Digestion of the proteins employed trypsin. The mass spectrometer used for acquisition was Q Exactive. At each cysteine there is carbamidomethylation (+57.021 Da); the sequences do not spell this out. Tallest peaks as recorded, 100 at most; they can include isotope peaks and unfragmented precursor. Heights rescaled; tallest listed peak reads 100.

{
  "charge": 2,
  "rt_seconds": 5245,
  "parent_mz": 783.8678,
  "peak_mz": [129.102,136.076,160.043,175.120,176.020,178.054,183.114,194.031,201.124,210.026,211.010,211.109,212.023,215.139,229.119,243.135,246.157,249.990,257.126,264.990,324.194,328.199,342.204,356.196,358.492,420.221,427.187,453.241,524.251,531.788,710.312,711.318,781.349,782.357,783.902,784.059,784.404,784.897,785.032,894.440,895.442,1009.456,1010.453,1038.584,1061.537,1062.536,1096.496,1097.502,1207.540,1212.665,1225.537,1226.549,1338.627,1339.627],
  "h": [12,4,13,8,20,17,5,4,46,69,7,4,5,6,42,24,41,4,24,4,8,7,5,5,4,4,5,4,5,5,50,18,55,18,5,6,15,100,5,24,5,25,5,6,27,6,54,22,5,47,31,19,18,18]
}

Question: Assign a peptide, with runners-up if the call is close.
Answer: EVLESDLAGEYDAR
Confidence in the match: 99%

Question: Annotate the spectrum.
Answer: immonium Y at 136.08; y1 at 175.12; a2 at 201.12; b2-H2O at 211.11; int. LE-CO at 215.14; b2 at 229.12; int. LE at 243.14; y2 at 246.16; b3-H2O at 324.19; b3 at 342.20; b4-H2O at 453.24; y4 at 524.25; y6 at 710.31; y6 isotope at 711.32; y7 at 781.35; y7 isotope at 782.36; y8 at 894.44; y8 isotope at 895.44; y9 at 1009.46; y9 isotope at 1010.45; y10 at 1096.50; y10 isotope at 1097.50; y11-H2O at 1207.54; y11 at 1225.54; y11 isotope at 1226.55; y12 at 1338.63; y12 isotope at 1339.63